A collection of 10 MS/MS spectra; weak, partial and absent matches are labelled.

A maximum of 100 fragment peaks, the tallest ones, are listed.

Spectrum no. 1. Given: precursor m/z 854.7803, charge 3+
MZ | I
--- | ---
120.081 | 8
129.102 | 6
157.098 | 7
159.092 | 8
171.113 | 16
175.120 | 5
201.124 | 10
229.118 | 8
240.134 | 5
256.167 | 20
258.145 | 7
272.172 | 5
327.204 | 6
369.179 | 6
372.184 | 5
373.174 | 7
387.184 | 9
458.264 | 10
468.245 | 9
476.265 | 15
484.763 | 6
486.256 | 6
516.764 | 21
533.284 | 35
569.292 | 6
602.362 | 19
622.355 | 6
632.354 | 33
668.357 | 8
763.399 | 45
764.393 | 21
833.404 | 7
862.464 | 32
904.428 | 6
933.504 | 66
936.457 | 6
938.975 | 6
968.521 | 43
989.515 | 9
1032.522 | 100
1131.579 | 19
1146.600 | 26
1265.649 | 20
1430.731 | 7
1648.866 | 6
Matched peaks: 602.362 = y(5)+; 1032.522 = y(9)+; 516.764 = y(9)++; 1131.579 = y(10)+ +V; 1430.731 = y(13)+ +ADI; 1648.866 = y(15)+ +FA; 938.975 = y(17)++ +VE; 171.113 = b(2)+ +LG; 258.145 = b(3)+ +S; 387.184 = b(4)+ +E; 486.256 = b(5)+ +V; 129.102 = y(1)-H2O+; 968.521 = y(9)-CH4SO+; 484.763 = y(9)-CH4SO++; 240.134 = b(3)-H2O+; 369.179 = b(4)-H2O+; 468.245 = b(5)-H2O+; 569.292 = b(6)-H2O+; 668.357 = b(7)-H2O+; 458.264 = a(5)+; 373.174 = internal-GSEV; 120.081 = Imm-F
First choice: LGSEVTVVEFAADIVPAM(ox)DGEIRK
Conf.: probable
Mods: oxidation on M18
Molecular formula: C112H184N28O38S
Matched intensity: 45%
Observed mass: 2561.319 Da

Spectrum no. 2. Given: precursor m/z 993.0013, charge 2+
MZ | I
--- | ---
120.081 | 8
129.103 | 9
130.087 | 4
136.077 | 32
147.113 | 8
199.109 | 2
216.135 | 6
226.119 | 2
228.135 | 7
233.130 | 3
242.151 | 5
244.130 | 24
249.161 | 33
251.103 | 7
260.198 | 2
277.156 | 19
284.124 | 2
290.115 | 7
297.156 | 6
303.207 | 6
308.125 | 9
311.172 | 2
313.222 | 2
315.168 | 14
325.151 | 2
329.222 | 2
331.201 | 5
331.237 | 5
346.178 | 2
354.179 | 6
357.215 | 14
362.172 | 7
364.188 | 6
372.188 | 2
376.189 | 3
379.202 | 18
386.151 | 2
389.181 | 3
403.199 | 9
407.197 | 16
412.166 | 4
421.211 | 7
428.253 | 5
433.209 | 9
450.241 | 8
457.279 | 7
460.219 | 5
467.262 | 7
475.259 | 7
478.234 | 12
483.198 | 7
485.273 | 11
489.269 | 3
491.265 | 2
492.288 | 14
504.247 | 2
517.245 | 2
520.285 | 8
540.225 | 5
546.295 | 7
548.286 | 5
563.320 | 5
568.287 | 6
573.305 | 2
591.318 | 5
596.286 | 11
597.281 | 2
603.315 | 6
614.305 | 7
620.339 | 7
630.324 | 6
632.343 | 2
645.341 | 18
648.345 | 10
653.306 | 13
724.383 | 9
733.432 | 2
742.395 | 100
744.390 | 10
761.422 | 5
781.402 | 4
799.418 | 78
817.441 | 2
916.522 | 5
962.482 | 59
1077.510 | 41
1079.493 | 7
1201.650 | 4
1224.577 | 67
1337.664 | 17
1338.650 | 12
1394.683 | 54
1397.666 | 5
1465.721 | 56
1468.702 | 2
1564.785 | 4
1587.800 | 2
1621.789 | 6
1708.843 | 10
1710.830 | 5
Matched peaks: 147.113 = y(1)+ +K; 260.198 = y(2)+ +I; 331.237 = y(3)+ +A; 491.265 = y(4)+ +C(cam); 548.286 = y(5)+ +G; 645.341 = y(6)+ +P; 742.395 = y(7)+ +P; 799.418 = y(8)+ +G; 962.482 = y(9)+ +Y; 1077.510 = y(10)+ +D; 1224.577 = y(11)+ +F; 1337.664 = y(12)+ +L; 1394.683 = y(13)+ +G; 1465.721 = y(14)+ +A; 1564.785 = y(15)+ +V; 1708.843 = y(17)+ +SG; 277.156 = b(2)+ +IY; 364.188 = b(3)+ +S; 421.211 = b(4)+ +G; 520.285 = b(5)+ +V; 591.318 = b(6)+ +A; 648.345 = b(7)+ +G; 761.422 = b(8)+ +L; 129.103 = y(1)-H2O+; 130.087 = y(1)-NH3+; 313.222 = y(3)-H2O+; 346.178 = b(3)-H2O+; 403.199 = b(4)-H2O+; 573.305 = b(6)-H2O+; 630.324 = b(7)-H2O+; 249.161 = a(2)+; 563.320 = a(6)+; 620.339 = a(7)+; 733.432 = a(8)+; 226.119 = internal-SGV-H2O; 228.135 = internal-GVA; 242.151 = internal-AGL; 244.130 = internal-SGV; 251.103 = internal-YS; 290.115 = internal-YSG-H2O; 308.125 = internal-YSG; 315.168 = internal-SGVA; 376.189 = internal-LFD; 386.151 = internal-PGC(cam)A; 407.197 = internal-YSGV; 412.166 = internal-PPGC(cam); 433.209 = internal-GLFD; 596.286 = internal-PPGC(cam)AI; 120.081 = Imm-F; 136.077 = Imm-Y
First choice: IYSGVAGLFDYGPPGC(cam)AIK
Conf.: secure
Mods: carbamidomethylation on C16
Molecular formula: C92H137N21O26S
Matched intensity: 73%
Observed mass: 1983.988 Da

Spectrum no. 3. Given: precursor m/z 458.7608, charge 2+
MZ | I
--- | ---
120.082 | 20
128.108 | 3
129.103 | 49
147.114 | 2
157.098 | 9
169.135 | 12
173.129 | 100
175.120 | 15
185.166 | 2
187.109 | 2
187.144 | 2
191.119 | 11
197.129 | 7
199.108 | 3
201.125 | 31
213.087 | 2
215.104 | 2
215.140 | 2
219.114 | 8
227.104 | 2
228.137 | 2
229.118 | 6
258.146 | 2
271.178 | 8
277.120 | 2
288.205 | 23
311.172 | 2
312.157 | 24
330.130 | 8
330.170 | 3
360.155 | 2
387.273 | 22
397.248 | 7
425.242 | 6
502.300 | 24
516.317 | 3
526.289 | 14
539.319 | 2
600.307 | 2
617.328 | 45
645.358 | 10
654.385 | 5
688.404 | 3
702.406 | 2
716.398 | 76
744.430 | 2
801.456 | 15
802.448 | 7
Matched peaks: 175.120 = y(1)+ +R; 288.205 = y(2)+ +L; 387.273 = y(3)+ +V; 502.300 = y(4)+ +D; 617.328 = y(5)+ +D; 716.398 = y(6)+ +V; 201.125 = b(2)+ +SL; 271.178 = y(2)-NH3+; 600.307 = y(5)-NH3+; 173.129 = a(2)+; 187.109 = internal-VD-CO; 215.104 = internal-VD; 330.130 = internal-VDD
First choice: SLVDDVLR
Conf.: secure
Mods: none
Molecular formula: C39H69N11O14
Matched intensity: 59%
Taxon: Arabidopsis thaliana
Observed mass: 915.507 Da

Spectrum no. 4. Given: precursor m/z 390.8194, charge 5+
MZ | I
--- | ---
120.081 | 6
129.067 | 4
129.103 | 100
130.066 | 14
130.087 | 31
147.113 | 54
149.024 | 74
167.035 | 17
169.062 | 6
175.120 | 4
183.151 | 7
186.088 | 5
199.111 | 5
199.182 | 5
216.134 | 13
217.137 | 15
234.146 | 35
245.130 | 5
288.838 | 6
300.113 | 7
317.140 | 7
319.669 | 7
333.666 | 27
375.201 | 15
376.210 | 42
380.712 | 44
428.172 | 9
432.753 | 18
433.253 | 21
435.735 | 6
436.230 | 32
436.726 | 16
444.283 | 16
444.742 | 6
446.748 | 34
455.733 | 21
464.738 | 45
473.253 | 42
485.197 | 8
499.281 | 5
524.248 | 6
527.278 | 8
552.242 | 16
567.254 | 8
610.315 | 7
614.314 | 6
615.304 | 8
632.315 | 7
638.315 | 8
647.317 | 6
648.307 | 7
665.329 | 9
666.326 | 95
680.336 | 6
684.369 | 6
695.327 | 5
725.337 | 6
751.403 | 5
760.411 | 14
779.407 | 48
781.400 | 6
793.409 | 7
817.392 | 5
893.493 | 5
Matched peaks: 147.113 = y(1)+ +K; 234.146 = y(2)+ +S; 444.283 = y(4)+ +PL; 760.411 = y(6)+ +C(cam)R; 380.712 = y(6)++; 444.742 = y(7)++ +Q; 473.253 = y(8)++ +G; 666.326 = b(6)+; 333.666 = b(6)++; 779.407 = b(7)+ +I; 446.748 = b(8)++ +I; 129.103 = y(1)-H2O+; 130.087 = y(1)-NH3+; 216.134 = y(2)-H2O+; 435.735 = y(7)-H2O++; 436.230 = y(7)-NH3++; 464.738 = y(8)-NH3++; 199.111 = b(4)-NH3++; 648.307 = b(6)-H2O+; 186.088 = internal-GQ; 317.140 = internal-C(cam)R; 527.278 = internal-C(cam)RPL
First choice: VKEGDHIIIGQC(cam)RPLSK
Conf.: favoured
Other contenders: VKEGDHLIIGQC(cam)RPLSK (outside chance)
Mass alone cannot separate the I and L versions.
Observed mass: 1949.061 Da

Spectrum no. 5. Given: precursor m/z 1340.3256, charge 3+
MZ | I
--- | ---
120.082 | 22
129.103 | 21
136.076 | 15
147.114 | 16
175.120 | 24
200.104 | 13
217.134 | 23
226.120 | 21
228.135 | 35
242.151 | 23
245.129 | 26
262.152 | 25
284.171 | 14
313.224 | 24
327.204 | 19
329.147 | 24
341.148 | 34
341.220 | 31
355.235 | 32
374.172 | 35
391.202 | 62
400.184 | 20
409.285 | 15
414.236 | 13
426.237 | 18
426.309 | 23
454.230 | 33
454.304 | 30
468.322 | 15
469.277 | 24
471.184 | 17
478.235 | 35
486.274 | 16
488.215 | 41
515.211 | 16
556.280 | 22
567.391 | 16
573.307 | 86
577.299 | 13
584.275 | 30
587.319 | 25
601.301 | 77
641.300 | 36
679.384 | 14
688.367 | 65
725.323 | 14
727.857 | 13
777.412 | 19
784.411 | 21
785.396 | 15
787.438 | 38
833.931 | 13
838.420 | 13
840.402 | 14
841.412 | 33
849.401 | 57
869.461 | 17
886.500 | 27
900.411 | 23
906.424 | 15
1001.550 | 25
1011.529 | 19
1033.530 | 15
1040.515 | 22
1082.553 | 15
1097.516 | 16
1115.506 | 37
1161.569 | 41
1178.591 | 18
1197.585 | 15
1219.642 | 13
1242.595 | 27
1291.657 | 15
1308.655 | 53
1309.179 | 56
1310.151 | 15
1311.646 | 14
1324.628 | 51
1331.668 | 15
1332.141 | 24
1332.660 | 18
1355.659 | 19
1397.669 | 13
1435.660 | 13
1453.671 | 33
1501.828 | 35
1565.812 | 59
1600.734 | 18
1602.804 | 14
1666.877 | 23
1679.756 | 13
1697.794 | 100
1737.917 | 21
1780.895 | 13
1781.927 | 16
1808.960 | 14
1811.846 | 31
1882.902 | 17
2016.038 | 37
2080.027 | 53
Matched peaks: 147.114 = y(1)+ +K; 284.171 = y(2)+ +H; 486.274 = y(4)+ +TT; 587.319 = y(5)+ +T; 688.367 = y(6)+ +T; 787.438 = y(7)+ +V; 886.500 = y(8)+ +V; 1161.569 = y(10)+ +C(cam)D; 1324.628 = y(11)+ +Y; 1453.671 = y(12)+ +E; 1600.734 = y(13)+ +F; 1697.794 = y(14)+ +P; 849.401 = y(14)++; 1811.846 = y(15)+ +N; 906.424 = y(15)++; 1311.646 = y(24)++; 228.135 = b(3)+ +VGA; 341.220 = b(4)+ +L; 454.304 = b(5)+ +L; 567.391 = b(6)+ +L; 1197.585 = b(11)+; 727.857 = b(14)++ +ISG; 784.411 = b(15)++ +L; 1666.877 = b(16)+ +V; 833.931 = b(16)++; 1737.917 = b(17)+ +A; 869.461 = b(17)++; 1808.960 = b(18)+ +A; 1033.530 = b(20)++ +QE; 1435.660 = y(12)-H2O+; 840.402 = y(14)-H2O++; 129.103 = a(2)+; 313.224 = a(4)+; 426.309 = a(5)+; 242.151 = internal-GAL; 329.147 = internal-AQE; 355.235 = internal-GALL; 374.172 = internal-PFE; 400.184 = internal-AAQE; 488.215 = internal-NPFE; 120.082 = Imm-F; 136.076 = Imm-Y
First choice: VGALLLC(cam)DM(ox)AHISGLVAAQEAANPFEYC(cam)DVVTTTTHK
Conf.: secure
Mods: carbamidomethylation on C7, oxidation on M9 and carbamidomethylation on C28
Molecular formula: C174H276N46O57S3
Matched intensity: 43%
Observed mass: 4017.955 Da

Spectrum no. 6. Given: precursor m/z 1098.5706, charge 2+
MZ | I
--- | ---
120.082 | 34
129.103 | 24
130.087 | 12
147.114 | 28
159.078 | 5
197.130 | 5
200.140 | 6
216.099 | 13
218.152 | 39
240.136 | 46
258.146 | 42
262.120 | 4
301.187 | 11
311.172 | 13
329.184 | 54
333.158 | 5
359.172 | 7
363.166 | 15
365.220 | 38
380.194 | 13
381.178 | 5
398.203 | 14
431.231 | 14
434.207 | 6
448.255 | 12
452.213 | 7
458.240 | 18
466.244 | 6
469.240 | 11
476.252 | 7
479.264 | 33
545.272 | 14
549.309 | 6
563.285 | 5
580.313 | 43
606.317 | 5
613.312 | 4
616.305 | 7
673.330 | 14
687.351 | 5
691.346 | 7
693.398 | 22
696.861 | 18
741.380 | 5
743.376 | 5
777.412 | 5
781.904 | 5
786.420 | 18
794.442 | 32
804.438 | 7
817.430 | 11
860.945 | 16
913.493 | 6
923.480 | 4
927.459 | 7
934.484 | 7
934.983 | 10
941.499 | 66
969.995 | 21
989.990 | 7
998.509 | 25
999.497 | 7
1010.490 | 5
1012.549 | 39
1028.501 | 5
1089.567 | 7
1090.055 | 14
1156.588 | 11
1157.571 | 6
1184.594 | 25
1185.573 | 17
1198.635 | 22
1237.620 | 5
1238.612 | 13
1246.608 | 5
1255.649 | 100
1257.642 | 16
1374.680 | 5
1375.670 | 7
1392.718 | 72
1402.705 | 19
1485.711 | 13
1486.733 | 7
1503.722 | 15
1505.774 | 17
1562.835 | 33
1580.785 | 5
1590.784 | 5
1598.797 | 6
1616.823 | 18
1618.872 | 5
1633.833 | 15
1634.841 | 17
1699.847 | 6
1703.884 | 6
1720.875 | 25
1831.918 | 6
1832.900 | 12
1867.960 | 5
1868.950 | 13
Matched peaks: 147.114 = y(1)+ +K; 218.152 = y(2)+ +A; 365.220 = y(3)+ +F; 479.264 = y(4)+ +N; 580.313 = y(5)+ +T; 693.398 = y(6)+ +L; 794.442 = y(7)+ +T; 1012.549 = y(9)+ +AF; 1198.635 = y(10)+ +W; 1255.649 = y(11)+ +G; 1392.718 = y(12)+ +H; 696.861 = y(12)++; 1505.774 = y(13)+ +L; 1562.835 = y(14)+ +G; 781.904 = y(14)++; 1633.833 = y(15)+ +A; 817.430 = y(15)++; 1720.875 = y(16)+ +S; 860.945 = y(16)++; 1867.960 = y(17)+ +F; 934.484 = y(17)++; 969.995 = y(18)++ +A; 159.078 = b(2)+ +GT; 258.146 = b(3)+ +V; 329.184 = b(4)+ +A; 476.252 = b(5)+ +F; 563.285 = b(6)+ +S; 691.346 = b(8)+ +AG; 804.438 = b(9)+ +L; 941.499 = b(10)+ +H; 998.509 = b(11)+ +G; 1184.594 = b(12)+ +W; 1402.705 = b(14)+ +AF; 1503.722 = b(15)+ +T; 1616.823 = b(16)+ +L; 1831.918 = b(18)+ +TN; 989.990 = b(19)++ +F; 129.103 = y(1)-H2O+; 130.087 = y(1)-NH3+; 200.140 = y(2)-H2O+; 777.412 = y(7)-NH3+; 1238.612 = y(11)-NH3+; 1374.680 = y(12)-H2O+; 1375.670 = y(12)-NH3+; 1703.884 = y(16)-NH3+; 240.136 = b(3)-H2O+; 311.172 = b(4)-H2O+; 458.240 = b(5)-H2O+; 545.272 = b(6)-H2O+; 616.305 = b(7)-H2O+; 673.330 = b(8)-H2O+; 786.420 = b(9)-H2O+; 923.480 = b(10)-H2O+; 1237.620 = b(13)-H2O+; 1485.711 = b(15)-H2O+; 743.376 = b(15)-H2O++; 1598.797 = b(16)-H2O+; 1699.847 = b(17)-H2O+; 301.187 = a(4)+; 448.255 = a(5)+; 913.493 = a(10)+; 1156.588 = a(12)+; 1089.567 = precursor-H2O++; 1090.055 = precursor-NH3++; 216.099 = internal-TN; 262.120 = internal-NF; 333.158 = internal-NFA; 363.166 = internal-TNF; 434.207 = internal-TNFA; 120.082 = Imm-F; 934.983 = y(17)++ iso1; 1634.841 = y(15)+ iso1
First choice: GTVAFSAGLHGWAFTLTNFAK
Conf.: secure
Mods: none
Molecular formula: C104H150N26O27
Matched intensity: 86%
Observed mass: 2195.127 Da

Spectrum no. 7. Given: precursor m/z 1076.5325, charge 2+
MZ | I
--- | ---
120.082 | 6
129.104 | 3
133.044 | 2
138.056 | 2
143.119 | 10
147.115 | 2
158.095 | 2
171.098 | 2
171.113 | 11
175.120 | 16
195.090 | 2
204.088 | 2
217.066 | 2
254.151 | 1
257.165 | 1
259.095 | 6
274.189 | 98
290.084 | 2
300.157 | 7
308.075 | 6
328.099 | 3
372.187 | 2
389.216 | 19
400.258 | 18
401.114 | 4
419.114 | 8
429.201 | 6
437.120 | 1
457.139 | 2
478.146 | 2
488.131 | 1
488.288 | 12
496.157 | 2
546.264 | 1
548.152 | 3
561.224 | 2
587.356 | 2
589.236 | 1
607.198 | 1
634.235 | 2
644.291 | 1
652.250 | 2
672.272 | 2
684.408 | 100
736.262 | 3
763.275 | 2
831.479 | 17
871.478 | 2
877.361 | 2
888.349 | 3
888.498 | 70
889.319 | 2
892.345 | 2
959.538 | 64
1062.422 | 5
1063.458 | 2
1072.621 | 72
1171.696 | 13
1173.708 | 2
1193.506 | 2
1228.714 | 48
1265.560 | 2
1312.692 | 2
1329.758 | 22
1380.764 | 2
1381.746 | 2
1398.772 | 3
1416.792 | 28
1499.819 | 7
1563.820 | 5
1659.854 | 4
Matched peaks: 175.120 = y(1)+ +R; 274.189 = y(2)+ +V; 389.216 = y(3)+ +D; 488.288 = y(4)+ +V; 587.356 = y(5)+ +V; 684.408 = y(6)+ +P; 831.479 = y(7)+ +F; 888.498 = y(8)+ +G; 959.538 = y(9)+ +A; 1072.621 = y(10)+ +L; 1171.696 = y(11)+ +V; 1228.714 = y(12)+ +G; 1329.758 = y(13)+ +T; 1416.792 = y(14)+ +S; 1563.820 = y(15)+ +M(ox); 171.113 = b(2)+ +GL; 300.157 = b(3)+ +E; 429.201 = b(4)+ +E; 589.236 = b(5)+ +C(cam); 736.262 = b(6)+ +M(ox); 158.095 = y(1)-NH3+; 257.165 = y(2)-NH3+; 372.187 = y(3)-NH3+; 871.478 = y(8)-NH3+; 1398.772 = y(14)-H2O+; 1659.854 = y(16)-CH4SO+; 672.272 = b(6)-CH4SO+; 1062.422 = b(10)-H2O+; 143.119 = a(2)+; 259.095 = internal-EE; 290.084 = internal-EC(cam); 308.075 = internal-C(cam)M(ox); 437.120 = internal-EC(cam)M(ox); 496.157 = internal-C(cam)M(ox)ST; 120.082 = Imm-F; 133.044 = Imm-C(cam)
First choice: GLEEC(cam)M(ox)STGVLAGFPVVDVR
Conf.: secure
Mods: carbamidomethylation on C5 and oxidation on M6
Molecular formula: C92H150N24O31S2
Matched intensity: 88%
Observed mass: 2151.050 Da

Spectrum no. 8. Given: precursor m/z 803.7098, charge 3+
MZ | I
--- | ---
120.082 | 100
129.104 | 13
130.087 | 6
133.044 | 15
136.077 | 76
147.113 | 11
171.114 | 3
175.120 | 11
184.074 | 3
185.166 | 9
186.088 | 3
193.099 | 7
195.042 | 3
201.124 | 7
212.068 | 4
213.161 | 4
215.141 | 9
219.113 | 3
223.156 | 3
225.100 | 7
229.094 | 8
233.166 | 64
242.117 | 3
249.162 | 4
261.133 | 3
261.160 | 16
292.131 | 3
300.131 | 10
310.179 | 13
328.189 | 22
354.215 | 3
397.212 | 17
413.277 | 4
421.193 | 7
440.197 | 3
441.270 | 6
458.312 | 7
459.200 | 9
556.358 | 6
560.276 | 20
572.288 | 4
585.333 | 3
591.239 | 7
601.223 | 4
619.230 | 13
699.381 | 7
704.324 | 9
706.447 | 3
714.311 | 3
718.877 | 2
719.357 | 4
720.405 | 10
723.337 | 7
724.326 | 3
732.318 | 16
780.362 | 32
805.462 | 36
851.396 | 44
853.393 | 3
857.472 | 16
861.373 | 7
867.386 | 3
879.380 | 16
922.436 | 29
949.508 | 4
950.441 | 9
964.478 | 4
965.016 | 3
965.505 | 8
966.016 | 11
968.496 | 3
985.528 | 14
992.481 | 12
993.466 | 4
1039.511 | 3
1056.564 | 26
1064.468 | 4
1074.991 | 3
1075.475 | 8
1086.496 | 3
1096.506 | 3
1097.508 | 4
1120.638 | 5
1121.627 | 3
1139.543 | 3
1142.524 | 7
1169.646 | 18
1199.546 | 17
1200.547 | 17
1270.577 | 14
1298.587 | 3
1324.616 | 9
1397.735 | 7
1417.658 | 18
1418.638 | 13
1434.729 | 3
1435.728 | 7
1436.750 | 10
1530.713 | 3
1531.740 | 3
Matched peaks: 147.113 = y(1)+ +K; 310.179 = y(2)+ +Y; 397.212 = y(3)+ +S; 560.276 = y(4)+ +Y; 723.337 = y(5)+ +Y; 780.362 = y(6)+ +G; 851.396 = y(7)+ +A; 922.436 = y(8)+ +A; 1142.524 = y(10)+ +GY; 1199.546 = y(11)+ +G; 1270.577 = y(12)+ +A; 1417.658 = y(13)+ +F; 1530.713 = y(14)+ +I; 1074.991 = y(19)++; 261.160 = b(2)+ +FL; 421.193 = b(3)+ +C(cam); 879.380 = b(7)+; 440.197 = b(7)++; 992.481 = b(8)+ +I; 1139.543 = b(9)+ +F; 1324.616 = b(12)+ +AGG; 129.104 = y(1)-H2O+; 130.087 = y(1)-NH3+; 724.326 = b(6)-H2O+; 861.373 = b(7)-H2O+; 233.166 = a(2)+; 964.478 = a(8)+; 186.088 = internal-AGG; 219.113 = internal-FA; 225.100 = internal-SH; 292.131 = internal-GYA; 459.200 = internal-SFSH; 120.082 = Imm-F; 133.044 = Imm-C(cam); 136.077 = Imm-Y; 1200.547 = y(11)+ iso1
First choice: FLC(cam)SFSHIFAGGYAAGYYSYK
Conf.: secure
Mods: carbamidomethylation on C3
Molecular formula: C116H153N25O30S
Matched intensity: 58%
Observed mass: 2408.108 Da

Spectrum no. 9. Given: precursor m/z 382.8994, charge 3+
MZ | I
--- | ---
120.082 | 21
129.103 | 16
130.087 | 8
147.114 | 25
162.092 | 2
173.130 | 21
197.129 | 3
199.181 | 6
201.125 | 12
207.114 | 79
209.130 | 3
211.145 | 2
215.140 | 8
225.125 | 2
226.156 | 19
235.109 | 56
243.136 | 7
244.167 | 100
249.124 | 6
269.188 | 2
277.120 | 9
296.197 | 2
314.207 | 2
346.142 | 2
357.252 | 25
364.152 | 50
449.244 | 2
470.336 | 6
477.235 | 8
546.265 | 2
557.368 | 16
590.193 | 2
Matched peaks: 147.114 = y(1)+ +K; 244.167 = y(2)+ +P; 357.252 = y(3)+ +L; 470.336 = y(4)+ +L; 557.368 = y(5)+ +S; 235.109 = b(2)+ +SF; 364.152 = b(3)+ +E; 477.235 = b(4)+ +L; 129.103 = y(1)-H2O+; 130.087 = y(1)-NH3+; 226.156 = y(2)-H2O+; 346.142 = b(3)-H2O+; 207.114 = a(2)+; 449.244 = a(4)+; 173.130 = internal-LS-CO; 201.125 = internal-LS; 211.145 = internal-LP; 215.140 = internal-EL-CO; 225.125 = internal-EL-H2O; 243.136 = internal-EL; 249.124 = internal-FE-CO; 277.120 = internal-FE; 296.197 = internal-LLS-H2O; 314.207 = internal-LLS; 120.082 = Imm-F
First choice: SFELLSLLPK
Conf.: secure
Mods: none
Molecular formula: C55H91N11O15
Matched intensity: 96%
Observed mass: 1145.676 Da

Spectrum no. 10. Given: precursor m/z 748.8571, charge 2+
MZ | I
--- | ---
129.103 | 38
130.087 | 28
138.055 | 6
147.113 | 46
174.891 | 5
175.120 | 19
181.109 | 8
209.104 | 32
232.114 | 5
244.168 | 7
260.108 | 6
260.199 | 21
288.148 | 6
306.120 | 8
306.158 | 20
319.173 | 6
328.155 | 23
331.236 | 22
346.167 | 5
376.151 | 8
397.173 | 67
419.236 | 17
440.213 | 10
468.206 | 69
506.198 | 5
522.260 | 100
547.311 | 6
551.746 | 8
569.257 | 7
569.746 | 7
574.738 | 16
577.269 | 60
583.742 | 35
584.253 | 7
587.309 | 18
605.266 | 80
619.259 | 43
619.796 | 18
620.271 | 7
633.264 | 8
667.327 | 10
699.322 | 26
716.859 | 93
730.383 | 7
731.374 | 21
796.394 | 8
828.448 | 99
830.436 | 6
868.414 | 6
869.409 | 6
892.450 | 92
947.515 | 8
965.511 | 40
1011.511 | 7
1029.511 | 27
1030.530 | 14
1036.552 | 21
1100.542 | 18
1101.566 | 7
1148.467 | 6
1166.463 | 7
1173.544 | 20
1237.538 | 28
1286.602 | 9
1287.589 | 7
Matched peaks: 147.113 = y(1)+ +K; 260.199 = y(2)+ +L; 331.236 = y(3)+ +A; 547.311 = y(5)+ +SE; 892.450 = y(8)+ +PTM(ox); 1029.511 = y(9)+ +H; 1100.542 = y(10)+ +A; 699.322 = y(12)++ +C(cam)H; 260.108 = b(2)+ +VC(cam); 397.173 = b(3)+ +H; 468.206 = b(4)+ +A; 605.266 = b(5)+ +H; 583.742 = b(10)++; 619.259 = b(11)++ +A; 129.103 = y(1)-H2O+; 130.087 = y(1)-NH3+; 828.448 = y(8)-CH4SO+; 965.511 = y(9)-CH4SO+; 1036.552 = y(10)-CH4SO+; 667.327 = y(12)-CH4SO++; 1148.467 = b(10)-H2O+; 574.738 = b(10)-H2O++; 1286.602 = b(12)-CH4SO+; 232.114 = a(2)+; 440.213 = a(4)+; 577.269 = a(5)+; 716.859 = precursor-CH4SO++; 181.109 = internal-HA-CO; 209.104 = internal-HA; 306.158 = internal-AHP; 346.167 = internal-HAH; 506.198 = internal-C(cam)HAH
First choice: VC(cam)HAHPTM(ox)SEALK
Conf.: uncertain
Other contenders: VC(cam)HAHPTM(ox)SEAIK (uncertain)
Mass alone cannot separate the I and L versions.
Observed mass: 1495.700 Da

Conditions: The sample material stems from Arabidopsis thaliana. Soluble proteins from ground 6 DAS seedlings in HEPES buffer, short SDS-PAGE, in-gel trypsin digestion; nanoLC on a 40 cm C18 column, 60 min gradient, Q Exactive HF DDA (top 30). For digestion, trypsin was used.